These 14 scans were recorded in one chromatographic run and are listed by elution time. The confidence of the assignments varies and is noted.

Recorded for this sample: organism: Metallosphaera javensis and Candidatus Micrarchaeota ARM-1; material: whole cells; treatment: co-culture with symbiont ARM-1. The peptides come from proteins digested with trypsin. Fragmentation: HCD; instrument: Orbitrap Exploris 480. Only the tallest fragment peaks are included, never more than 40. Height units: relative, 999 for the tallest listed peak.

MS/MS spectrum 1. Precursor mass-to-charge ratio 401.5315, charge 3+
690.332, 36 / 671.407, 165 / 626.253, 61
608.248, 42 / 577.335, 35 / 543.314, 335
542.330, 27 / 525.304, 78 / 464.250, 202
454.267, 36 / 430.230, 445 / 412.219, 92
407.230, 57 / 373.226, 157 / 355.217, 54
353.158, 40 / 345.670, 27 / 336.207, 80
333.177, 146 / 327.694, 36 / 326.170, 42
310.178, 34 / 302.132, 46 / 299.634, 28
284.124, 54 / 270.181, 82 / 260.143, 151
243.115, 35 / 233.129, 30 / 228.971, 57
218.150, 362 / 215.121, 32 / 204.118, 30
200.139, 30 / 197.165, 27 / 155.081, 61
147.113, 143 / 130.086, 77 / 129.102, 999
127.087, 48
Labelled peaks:
147.113,y1
310.178,y2
407.230,y3
204.118,y3 2+
464.250,y4
577.335,y5
353.158,b3
626.253,b6
129.102,y1-H2O
130.086,y1-NH3
608.248,b6-H2O
Ranked matches:
1. SQHN[Deamidated]SALGPYK	0.85
2. SQ[Deamidated]HNSALGPYK	0.05
The doubt is over which residue is modified.
Monoisotopic mass: 1201.5728 Da | Error: -0.1 ppm

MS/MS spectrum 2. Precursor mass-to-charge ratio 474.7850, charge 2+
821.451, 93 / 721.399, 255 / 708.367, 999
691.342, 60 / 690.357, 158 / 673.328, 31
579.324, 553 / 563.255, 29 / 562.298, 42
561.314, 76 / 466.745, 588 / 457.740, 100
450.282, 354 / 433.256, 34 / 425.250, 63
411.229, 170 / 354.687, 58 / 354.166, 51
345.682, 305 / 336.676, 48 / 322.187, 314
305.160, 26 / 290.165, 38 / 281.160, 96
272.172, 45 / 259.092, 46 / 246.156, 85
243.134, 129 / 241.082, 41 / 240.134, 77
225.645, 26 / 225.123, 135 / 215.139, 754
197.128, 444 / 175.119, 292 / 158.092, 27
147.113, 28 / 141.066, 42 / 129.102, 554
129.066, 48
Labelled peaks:
175.119,y1
425.250,y7 2+
158.092,y1-NH3
690.357,y6-NH3
345.682,y6-NH3 2+
Ranked matches:
1. VK[Methyl]GYNVVR	0.35

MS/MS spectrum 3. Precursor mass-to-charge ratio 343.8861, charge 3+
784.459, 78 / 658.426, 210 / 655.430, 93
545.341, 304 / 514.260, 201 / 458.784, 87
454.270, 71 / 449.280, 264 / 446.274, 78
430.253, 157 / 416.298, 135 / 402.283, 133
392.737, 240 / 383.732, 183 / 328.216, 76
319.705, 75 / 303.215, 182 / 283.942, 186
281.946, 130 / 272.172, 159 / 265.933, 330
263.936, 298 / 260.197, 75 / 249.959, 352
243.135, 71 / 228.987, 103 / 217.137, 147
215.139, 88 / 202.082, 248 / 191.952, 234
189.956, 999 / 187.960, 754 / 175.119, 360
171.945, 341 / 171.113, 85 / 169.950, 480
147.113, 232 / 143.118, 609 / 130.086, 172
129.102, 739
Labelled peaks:
147.113,y1
303.215,y2
416.298,y3
545.341,y4
658.426,y5
243.135,b2
129.102,y1-H2O
130.086,y1-NH3
215.139,a2
Ranked matches:
1. ELKLELRK picked at isotope +1	0.80

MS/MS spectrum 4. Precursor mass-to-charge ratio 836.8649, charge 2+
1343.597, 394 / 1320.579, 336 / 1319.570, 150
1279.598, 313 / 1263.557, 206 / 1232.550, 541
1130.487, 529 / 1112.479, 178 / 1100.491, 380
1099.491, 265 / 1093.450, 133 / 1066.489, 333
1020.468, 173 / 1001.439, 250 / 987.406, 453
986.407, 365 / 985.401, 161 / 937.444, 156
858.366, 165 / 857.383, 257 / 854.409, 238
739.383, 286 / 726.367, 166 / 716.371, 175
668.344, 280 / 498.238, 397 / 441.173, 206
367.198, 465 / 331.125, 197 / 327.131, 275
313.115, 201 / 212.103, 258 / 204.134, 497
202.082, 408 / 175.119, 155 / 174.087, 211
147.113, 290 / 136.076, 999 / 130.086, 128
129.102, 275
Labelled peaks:
147.113,y1
726.367,y6
1020.468,y8
1232.550,y10
212.103,b2
327.131,b3
441.173,b4
129.102,y1-H2O
130.086,y1-NH3
136.076,Imm-Y
Ranked matches:
1. PNDNPDYMTYDTVK	0.80

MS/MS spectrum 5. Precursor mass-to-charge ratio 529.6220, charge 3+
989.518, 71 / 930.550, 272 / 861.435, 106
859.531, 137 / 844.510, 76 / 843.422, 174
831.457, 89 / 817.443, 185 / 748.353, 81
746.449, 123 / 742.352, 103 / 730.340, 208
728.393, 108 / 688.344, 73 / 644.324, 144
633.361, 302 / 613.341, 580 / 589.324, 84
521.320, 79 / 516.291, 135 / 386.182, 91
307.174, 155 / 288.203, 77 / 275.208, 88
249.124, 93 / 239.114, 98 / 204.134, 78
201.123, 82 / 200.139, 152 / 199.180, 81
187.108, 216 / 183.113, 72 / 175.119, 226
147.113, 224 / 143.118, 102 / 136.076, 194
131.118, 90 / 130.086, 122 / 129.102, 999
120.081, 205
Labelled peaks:
175.119,y1
516.291,y4
613.341,y5
307.174,y5 2+
748.353,b6
861.435,b7
730.340,b6-H2O
843.422,b7-H2O
249.124,a2
120.081,Imm-F
Ranked matches:
1. EFAEK[Methyl]ELLPNVQR	0.20
2. EFAE[Methyl]KELLPNVQR	0.05
3. E[Methyl]FAEKELLPNVQR	0.05
4. EFAEKE[Methyl]LLPNVQR	0.05
The doubt is over which residue is modified.

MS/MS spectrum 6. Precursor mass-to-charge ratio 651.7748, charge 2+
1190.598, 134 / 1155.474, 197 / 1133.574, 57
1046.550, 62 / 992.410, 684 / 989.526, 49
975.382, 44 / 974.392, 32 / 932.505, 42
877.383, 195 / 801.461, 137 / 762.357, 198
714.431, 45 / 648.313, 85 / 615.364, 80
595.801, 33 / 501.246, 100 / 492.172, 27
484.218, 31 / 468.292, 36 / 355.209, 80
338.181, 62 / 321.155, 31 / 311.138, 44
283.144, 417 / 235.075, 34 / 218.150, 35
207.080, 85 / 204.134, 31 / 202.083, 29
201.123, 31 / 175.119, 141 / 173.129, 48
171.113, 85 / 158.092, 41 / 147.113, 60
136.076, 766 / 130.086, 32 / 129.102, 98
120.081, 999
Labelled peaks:
175.119,y1
338.181,y2
501.246,y3
648.313,y4
762.357,y5
877.383,y6
992.410,y7
1155.474,y8
311.138,b2
158.092,y1-NH3
321.155,y2-NH3
484.218,y3-NH3
974.392,y7-H2O
975.382,y7-NH3
283.144,a2
492.172,DN[Deamidated]NF internal
120.081,Imm-F
136.076,Imm-Y
Ranked matches:
1. FYDN[Deamidated]NFYYR	0.98
Monoisotopic mass: 1301.5353 Da | Error: -0.2 ppm

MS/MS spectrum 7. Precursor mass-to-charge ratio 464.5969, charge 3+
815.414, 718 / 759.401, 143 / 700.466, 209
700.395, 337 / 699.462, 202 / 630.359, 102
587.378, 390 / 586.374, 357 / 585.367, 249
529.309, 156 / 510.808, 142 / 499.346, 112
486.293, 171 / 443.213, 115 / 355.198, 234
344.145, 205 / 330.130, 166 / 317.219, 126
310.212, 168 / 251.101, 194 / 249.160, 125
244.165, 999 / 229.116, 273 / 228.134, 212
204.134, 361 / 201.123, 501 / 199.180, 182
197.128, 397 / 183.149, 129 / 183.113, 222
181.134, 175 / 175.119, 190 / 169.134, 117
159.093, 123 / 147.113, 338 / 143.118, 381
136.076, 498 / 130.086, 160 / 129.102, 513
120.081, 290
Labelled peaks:
147.113,y1
204.134,y2
317.219,y3
510.808,y9 2+
443.213,b4
129.102,y1-H2O
130.086,y1-NH3
136.076,Imm-Y
Ranked matches:
1. EELAK[Methyl]VLDYIGK	0.20
2. EELAKVLD[Methyl]YIGK	0.15
The doubt is over which residue is modified.

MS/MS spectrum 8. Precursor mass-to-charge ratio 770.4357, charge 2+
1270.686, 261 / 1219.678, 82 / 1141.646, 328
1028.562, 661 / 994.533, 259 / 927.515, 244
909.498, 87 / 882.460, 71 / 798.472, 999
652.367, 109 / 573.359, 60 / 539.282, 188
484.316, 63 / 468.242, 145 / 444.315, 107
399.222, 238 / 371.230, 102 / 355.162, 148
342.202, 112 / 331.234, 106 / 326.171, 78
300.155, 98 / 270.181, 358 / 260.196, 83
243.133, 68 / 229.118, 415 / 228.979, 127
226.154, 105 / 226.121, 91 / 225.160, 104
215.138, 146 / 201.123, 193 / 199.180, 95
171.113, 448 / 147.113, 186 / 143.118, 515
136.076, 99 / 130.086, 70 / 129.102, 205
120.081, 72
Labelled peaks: no ion series assigned
Ranked matches: none found

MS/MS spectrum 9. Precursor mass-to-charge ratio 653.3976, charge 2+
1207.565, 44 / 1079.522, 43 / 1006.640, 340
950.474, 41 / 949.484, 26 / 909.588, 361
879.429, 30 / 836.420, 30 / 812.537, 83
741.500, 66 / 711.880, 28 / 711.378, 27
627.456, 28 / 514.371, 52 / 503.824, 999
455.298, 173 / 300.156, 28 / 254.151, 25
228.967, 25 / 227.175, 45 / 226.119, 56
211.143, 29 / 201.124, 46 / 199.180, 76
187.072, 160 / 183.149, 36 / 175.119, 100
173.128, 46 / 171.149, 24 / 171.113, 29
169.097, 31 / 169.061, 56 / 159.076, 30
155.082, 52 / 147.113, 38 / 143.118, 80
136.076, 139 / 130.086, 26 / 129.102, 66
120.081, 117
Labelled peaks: no ion series assigned
Ranked matches: unknown

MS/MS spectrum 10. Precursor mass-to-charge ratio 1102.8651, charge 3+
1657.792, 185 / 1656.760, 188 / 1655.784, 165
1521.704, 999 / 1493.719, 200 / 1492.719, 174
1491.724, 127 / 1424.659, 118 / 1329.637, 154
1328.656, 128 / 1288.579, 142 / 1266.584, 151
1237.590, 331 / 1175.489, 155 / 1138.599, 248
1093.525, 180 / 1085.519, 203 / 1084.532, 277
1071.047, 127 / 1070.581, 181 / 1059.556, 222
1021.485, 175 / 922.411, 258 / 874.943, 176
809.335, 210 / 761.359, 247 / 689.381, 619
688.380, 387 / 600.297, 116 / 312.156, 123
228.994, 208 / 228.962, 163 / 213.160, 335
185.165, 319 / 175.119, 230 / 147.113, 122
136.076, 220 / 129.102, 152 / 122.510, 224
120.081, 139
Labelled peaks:
147.113,y1
809.335,y7
922.411,y8
1021.485,y9
1266.584,y12
1424.659,y14
1521.704,y15
761.359,y15 2+
213.160,b2
129.102,y1-H2O
185.165,a2
Ranked matches:
1. VILGN[Deamidated]PEDEKDLMSAGIPSASSAVIAMEDDTK picked at isotope +2	0.85
Monoisotopic mass: 3303.5738 Da

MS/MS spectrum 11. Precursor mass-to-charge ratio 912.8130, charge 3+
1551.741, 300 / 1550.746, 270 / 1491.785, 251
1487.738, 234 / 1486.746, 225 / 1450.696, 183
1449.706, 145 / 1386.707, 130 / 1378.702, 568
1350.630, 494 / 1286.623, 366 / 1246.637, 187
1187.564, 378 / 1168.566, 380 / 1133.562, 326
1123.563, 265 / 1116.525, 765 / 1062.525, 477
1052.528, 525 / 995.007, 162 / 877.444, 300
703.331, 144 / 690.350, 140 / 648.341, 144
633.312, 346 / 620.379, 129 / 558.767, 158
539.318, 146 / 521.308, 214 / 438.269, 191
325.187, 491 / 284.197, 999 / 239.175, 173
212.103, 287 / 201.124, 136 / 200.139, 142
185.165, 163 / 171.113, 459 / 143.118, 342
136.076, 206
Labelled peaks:
703.331,y5
1116.525,y9
558.767,y9 2+
1187.564,y10
1350.630,y11
1449.706,y12
1550.746,y13
171.113,b2
284.197,b3
1052.528,y9-CH4SO
1123.563,y10-CH4SO
1286.623,y11-CH4SO
1486.746,y13-CH4SO
1168.566,y20-NH3 2+
143.118,a2
325.187,PNL internal
438.269,PNLL internal
539.318,PNLLT internal
136.076,Imm-Y
1487.738,y13-CH4SO 13C
1551.741,y13 13C
Ranked matches:
1. GLLVTYTPNLLTVYAPTQSPHFM[Oxidation]R picked at isotope +1	0.80

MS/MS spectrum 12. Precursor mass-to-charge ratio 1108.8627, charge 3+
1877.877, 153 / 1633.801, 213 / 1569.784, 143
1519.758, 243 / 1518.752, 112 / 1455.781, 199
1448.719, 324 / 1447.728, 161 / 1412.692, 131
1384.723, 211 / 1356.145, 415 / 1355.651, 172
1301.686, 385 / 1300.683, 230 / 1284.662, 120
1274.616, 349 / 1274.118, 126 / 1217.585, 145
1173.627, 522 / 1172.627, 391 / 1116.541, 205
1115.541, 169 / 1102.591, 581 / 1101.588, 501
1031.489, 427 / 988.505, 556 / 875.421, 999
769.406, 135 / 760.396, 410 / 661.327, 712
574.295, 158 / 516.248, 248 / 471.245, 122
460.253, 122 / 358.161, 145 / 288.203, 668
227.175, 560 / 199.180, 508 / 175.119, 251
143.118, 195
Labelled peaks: no ion series assigned
Ranked matches: unassigned

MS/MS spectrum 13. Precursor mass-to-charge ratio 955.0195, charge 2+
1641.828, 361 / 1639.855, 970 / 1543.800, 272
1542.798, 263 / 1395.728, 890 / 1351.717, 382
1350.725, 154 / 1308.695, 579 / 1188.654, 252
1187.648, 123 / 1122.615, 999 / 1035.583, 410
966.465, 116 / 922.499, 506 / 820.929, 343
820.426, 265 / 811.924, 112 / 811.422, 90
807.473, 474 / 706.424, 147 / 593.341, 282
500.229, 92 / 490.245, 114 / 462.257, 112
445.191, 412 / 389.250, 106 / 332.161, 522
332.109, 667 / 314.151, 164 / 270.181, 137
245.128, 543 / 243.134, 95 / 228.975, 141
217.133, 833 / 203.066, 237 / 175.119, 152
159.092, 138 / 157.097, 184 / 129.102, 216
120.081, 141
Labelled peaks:
175.119,y1
389.250,y3
593.341,y5
706.424,y6
807.473,y7
922.499,y8
1035.583,y9
1122.615,y10
1308.695,y11
1395.728,y12
1542.798,y13
1639.855,y14
820.426,y14 2+
157.097,b2
270.181,b3
811.422,y14-H2O 2+
129.102,a2
217.133,PF-CO internal
245.128,PF internal
314.151,PFS-H2O internal
332.161,PFS internal
120.081,Imm-F
159.092,Imm-W
811.924,y14-H2O 2+ 13C
820.929,y14 2+ 13C
1543.800,y13 13C
Ranked matches:
1. GVIPFSWSLDTLGFLTR	0.90
Monoisotopic mass: 1908.0145 Da | Error: +5.2 ppm

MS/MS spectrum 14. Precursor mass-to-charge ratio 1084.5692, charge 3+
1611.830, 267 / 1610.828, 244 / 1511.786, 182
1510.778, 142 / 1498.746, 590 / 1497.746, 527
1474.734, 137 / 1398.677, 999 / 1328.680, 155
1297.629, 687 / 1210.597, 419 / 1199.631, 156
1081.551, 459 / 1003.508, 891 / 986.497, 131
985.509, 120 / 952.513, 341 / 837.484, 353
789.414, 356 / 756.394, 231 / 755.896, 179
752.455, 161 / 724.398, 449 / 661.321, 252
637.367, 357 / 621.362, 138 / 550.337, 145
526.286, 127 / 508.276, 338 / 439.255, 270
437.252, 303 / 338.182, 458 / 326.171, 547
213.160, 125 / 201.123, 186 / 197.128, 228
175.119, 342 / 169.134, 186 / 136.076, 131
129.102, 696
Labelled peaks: no ion series assigned
Ranked matches: no confident match